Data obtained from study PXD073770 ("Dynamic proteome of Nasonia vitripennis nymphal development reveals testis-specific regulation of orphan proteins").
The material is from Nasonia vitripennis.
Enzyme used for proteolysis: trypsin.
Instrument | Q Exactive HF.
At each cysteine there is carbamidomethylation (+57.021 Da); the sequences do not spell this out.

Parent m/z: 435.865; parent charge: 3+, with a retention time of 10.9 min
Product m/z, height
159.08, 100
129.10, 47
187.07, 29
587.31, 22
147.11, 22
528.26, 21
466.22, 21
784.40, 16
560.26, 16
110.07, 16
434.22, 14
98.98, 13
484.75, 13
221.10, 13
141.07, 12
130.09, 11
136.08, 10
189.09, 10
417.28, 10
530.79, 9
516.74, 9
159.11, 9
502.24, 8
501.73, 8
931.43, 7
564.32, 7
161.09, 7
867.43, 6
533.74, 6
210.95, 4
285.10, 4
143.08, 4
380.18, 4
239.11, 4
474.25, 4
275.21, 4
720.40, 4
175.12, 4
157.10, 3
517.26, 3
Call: DASTM(ox)GYM(ox)AAKK
Probability correct: 99%
Mods: oxidation on M5 and oxidation on M8; Elemental formula: C53H88N14O20S2; Calculated monoisotopic mass: 1304.5741 Da; Explained intensity: 71%; Bonds covered: 8 of 11; Observed mass: 1304.573 Da
Peaks accounted for:
  129.10 y1-H2O
  130.09 y1-NH3
  136.08 Imm-Y
  143.08 internal-AA
  147.11 y1
  159.08 a2
  161.09 internal-ST-CO
  187.07 b2
  189.09 internal-ST
  275.21 y2
  417.28 y4
  434.22 y8-CH4SO²⁺
  466.22 y8²⁺
  484.75 y9-CH4SO²⁺
  516.74 y9²⁺
  528.26 y10-CH4SO²⁺
  560.26 y10²⁺
  564.32 y5
  720.40 y7-CH4SO
  784.40 y7
  931.43 y8